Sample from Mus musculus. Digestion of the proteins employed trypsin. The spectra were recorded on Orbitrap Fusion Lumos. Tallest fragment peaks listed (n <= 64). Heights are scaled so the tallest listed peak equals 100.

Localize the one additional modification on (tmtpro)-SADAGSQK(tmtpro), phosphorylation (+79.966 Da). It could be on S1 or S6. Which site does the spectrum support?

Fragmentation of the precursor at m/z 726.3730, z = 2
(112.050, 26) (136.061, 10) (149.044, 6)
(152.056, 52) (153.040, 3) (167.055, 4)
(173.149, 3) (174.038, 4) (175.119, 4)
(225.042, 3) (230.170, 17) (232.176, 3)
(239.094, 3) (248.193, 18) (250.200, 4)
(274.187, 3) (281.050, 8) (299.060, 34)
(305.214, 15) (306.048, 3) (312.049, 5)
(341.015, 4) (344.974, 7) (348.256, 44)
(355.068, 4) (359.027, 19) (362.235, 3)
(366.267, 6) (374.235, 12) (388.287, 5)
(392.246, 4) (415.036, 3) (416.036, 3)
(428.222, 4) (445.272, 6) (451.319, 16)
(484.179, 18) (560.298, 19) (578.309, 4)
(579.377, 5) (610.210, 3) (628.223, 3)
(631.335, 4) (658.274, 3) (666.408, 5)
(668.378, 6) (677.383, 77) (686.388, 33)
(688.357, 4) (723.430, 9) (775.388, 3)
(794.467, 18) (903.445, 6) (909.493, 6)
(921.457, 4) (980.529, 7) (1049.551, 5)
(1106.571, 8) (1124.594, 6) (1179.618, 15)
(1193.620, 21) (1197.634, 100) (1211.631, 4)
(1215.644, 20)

The residue carrying it is S1: (tmtpro)-S(ph)ADAGSQK(tmtpro). Localization to S1 is in line with y4 at 723.430, y5 at 794.467 and y7 at 980.529; localization to S6 is not.

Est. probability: 99%
Fragment assignments: tag ion = 305.214 | b2-H3PO4 = 445.272 | y1 = 451.319 | b3-H3PO4 = 560.298 | y2 = 579.377 | b4-H3PO4 = 631.335 | b3 = 658.274 | y3 = 666.408 | p-H3PO4(2+) = 677.383 | b5-H3PO4 = 688.357 | y4 = 723.430 | b6-H3PO4 = 775.388 | y5 = 794.467 | b7-H3PO4 = 903.445 | y6 = 909.493 | y7 = 980.529